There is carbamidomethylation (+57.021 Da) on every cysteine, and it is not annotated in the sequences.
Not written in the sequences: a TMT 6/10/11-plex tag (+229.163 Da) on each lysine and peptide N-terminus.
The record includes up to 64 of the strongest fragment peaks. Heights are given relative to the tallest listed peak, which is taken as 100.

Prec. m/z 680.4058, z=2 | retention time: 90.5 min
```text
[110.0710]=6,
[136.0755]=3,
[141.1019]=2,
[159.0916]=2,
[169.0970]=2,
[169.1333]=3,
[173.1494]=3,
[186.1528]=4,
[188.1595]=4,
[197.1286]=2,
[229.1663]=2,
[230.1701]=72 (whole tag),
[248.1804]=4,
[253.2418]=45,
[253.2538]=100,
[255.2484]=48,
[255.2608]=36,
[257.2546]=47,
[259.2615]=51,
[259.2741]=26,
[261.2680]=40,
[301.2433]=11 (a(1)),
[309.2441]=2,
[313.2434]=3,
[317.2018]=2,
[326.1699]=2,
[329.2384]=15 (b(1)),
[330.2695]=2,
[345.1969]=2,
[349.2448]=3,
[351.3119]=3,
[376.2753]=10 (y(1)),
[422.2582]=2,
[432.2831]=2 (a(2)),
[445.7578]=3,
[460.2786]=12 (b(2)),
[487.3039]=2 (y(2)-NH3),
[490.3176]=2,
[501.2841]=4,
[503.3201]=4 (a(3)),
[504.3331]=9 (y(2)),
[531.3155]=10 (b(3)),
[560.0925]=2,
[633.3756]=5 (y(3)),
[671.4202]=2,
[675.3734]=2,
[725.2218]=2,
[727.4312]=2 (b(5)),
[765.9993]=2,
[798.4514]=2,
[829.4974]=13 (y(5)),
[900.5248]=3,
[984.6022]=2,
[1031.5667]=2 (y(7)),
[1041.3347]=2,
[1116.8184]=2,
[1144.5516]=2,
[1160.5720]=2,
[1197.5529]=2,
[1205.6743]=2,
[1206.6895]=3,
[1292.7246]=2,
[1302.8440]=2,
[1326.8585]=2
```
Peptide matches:
#1 VMAPVEQK, secure
PTMs: only the fixed ones
Precursor error: -2.0 ppm
Matched intensity: 26%
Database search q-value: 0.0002
From protein: Dynein heavy chain 2, cytosolic (MGAL_10B083527, A0A8B6GVD5)
Stretches of unproven order: P4-V5

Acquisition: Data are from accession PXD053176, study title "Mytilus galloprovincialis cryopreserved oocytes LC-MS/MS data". The analysed material came from Mytilus galloprovincialis. Sample details: material: oocytes; multiplexed conditions: seawater control, DMSO 1.5 M, ethylene glycol 1.5 M, each cryoprotectant with flash freezing or monitored slow freezing; fraction: 5. Proteins were subjected to digestion with trypsin. The experiment used LTQ Orbitrap Elite as its mass spectrometer.